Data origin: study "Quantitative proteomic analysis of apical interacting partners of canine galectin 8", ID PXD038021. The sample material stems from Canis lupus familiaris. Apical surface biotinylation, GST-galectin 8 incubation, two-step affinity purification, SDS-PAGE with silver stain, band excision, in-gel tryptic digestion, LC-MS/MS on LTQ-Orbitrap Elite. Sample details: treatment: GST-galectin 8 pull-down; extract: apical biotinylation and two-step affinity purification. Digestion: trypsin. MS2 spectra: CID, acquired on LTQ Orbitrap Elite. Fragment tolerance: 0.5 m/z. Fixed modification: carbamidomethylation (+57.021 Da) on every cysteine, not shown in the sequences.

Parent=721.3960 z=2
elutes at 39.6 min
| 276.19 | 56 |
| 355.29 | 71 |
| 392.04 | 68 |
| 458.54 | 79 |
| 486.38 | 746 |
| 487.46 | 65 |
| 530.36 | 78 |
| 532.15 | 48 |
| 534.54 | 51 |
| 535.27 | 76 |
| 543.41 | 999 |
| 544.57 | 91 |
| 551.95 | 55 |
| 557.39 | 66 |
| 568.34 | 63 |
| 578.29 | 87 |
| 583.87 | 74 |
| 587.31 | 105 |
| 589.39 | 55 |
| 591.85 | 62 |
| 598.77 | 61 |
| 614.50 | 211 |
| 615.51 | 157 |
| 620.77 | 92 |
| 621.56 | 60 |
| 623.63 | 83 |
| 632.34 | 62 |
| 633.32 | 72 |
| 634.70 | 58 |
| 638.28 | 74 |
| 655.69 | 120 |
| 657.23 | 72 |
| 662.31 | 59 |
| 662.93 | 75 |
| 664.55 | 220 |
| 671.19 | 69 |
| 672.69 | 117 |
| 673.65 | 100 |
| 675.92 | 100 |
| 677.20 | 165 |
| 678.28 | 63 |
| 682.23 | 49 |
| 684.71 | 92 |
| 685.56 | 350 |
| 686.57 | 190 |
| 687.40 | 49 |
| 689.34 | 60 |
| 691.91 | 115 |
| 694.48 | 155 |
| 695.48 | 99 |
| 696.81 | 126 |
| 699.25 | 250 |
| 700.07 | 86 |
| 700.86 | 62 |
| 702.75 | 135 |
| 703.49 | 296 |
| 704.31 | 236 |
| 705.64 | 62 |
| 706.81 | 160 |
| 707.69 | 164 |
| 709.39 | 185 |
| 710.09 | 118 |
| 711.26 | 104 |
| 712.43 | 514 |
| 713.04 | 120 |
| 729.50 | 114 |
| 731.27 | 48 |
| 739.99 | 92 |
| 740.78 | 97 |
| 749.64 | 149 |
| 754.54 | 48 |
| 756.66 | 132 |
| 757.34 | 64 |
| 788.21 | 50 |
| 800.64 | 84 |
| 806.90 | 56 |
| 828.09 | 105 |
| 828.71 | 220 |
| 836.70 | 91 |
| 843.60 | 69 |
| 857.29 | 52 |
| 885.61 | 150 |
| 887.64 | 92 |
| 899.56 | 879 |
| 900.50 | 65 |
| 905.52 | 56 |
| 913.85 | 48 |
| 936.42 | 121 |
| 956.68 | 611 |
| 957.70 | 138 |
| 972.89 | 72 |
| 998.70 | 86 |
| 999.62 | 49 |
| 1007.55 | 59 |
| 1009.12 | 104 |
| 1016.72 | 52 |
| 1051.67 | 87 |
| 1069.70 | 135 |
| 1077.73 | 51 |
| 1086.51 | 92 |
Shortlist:
1. IVCAIEAAAGPITR	99%
Modifications: only the fixed ones | Formula: C62H108N18O19S | Monoisotopic mass: 1440.7759 Da | Precursor error: +1.1 ppm | Cleavages seen: 9 of 13 | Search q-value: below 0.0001 | Source protein: Plexin-B2 (PLXNB2, A0A8C0SRY6) | Position in protein: 972-985 | Taxon: Canis lupus | Residues the ladder does not order: I1-C3, P11-I12, T13-R14
Annotated peaks: 276.19 is y2; 355.29 is b3-H2O; 486.38 is y4; 487.46 is y4 isotope; 543.41 is y5; 544.57 is y5 isotope; 557.39 is b5; 614.50 is y6; 685.56 is y7; 712.43 is precursor-H2O++; 729.50 is a7; 756.66 is y8; 885.61 is y9; 899.56 is b9; 900.50 is b9 isotope; 956.68 is b10; 957.70 is b10 isotope; 998.70 is y10; 999.62 is y10 isotope; 1051.67 is y11-H2O; 1069.70 is y11